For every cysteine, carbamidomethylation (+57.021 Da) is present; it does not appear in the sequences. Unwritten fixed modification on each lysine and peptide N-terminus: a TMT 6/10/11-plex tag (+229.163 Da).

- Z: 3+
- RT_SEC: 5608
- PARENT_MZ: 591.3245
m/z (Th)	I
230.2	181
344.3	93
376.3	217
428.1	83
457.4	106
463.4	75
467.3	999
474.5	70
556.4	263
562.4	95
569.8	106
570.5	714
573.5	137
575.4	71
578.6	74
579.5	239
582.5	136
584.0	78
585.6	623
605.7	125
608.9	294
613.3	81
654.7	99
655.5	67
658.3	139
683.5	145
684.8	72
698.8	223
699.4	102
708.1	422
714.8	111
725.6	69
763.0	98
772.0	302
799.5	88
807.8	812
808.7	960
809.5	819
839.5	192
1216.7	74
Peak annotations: {"b1+": 344.3, "y1+": 376.3, "b2+": 457.4, "y6++": 467.3, "b3+": 556.4, "precursor-H2O+++": 585.6, "y9++": 608.9, "y10++": 658.3, "b11++": 698.8, "y11++": 714.8, "b6+": 839.5, "y9+": 1216.7}
Likeliest peptide: NLVPGESVYGEK + a sodium ion in place of a proton (+21.982 Da) (site open)
How sure: fairly confident, 90%
Protein match: rRNA 2'-O-methyltransferase fibrillarin (FBL, P22087)
Location: 110-121
Taxon: Homo sapiens
Neutral mass: 1770.952 Da

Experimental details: In terms of species, the sample is from Homo sapiens. The sample was digested using trypsin. Fragmentation by CID; spectra measured on Orbitrap Fusion Lumos. Fragment masses are of low resolution, good to about 0.5 m/z.